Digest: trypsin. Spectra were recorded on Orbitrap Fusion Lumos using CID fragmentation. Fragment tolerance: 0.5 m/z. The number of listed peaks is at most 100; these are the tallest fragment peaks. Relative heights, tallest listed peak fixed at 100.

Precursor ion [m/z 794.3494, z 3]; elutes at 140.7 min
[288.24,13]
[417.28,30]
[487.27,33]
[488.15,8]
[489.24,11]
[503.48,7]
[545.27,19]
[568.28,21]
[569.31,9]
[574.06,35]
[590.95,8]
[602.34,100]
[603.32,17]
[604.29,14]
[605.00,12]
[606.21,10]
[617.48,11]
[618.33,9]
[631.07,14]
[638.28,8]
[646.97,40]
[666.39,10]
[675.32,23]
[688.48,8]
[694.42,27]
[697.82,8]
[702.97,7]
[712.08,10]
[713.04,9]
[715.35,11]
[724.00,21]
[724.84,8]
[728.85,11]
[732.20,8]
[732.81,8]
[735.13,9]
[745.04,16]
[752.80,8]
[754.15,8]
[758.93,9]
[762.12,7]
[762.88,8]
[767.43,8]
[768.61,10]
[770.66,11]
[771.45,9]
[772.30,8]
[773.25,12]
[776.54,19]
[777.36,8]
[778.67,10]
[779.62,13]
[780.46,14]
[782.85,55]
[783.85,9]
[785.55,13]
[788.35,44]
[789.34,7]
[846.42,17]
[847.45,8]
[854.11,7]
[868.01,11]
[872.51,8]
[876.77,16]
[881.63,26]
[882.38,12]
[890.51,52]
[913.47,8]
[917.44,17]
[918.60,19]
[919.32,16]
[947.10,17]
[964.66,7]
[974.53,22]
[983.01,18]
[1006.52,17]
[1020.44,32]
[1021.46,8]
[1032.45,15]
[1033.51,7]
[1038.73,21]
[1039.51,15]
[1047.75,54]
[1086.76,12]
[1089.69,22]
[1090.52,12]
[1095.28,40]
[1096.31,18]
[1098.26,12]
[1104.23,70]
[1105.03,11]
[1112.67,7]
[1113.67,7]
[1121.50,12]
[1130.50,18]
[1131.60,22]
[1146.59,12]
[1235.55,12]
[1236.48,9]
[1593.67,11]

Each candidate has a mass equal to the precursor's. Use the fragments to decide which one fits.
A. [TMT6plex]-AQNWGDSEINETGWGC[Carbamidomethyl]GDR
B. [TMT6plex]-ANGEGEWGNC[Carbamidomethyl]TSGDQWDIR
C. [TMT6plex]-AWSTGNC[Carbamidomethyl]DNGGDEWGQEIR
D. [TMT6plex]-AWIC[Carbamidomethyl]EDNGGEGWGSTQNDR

C, which is [TMT6plex]-AWSTGNC[Carbamidomethyl]DNGGDEWGQEIR. b and y ions matched in the spectrum: 0 for A, 2 for B, 22 for C and 4 for D.

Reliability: very high, 99%
Fragment assignments: 288.24 y2; 417.28 y3; 487.27 b2; 488.15 b2 iso1; 545.27 y4; 574.06 y10^2+; 602.34 y5; 603.32 y5 iso1; 631.07 y11^2+; 646.97 b10^2+; 666.39 b11-H2O^2+; 675.32 b4; 688.48 y12^2+; 724.00 b12-H2O^2+; 732.81 b12^2+; 768.61 y13^2+; 788.35 y6; 789.34 y6 iso1; 846.42 b6; 847.45 b6 iso1; 854.11 y15^2+; 890.51 b14^2+; 917.44 y7; 919.32 b15^2+; 983.01 b16^2+; 1006.52 b7; 1032.45 y8; 1033.51 y8 iso1; 1047.75 b17^2+; 1095.28 b18-H2O^2+; 1104.23 b18^2+; 1121.50 b8; 1146.59 y10; 1235.55 b9; 1236.48 b9 iso1; 1593.67 b13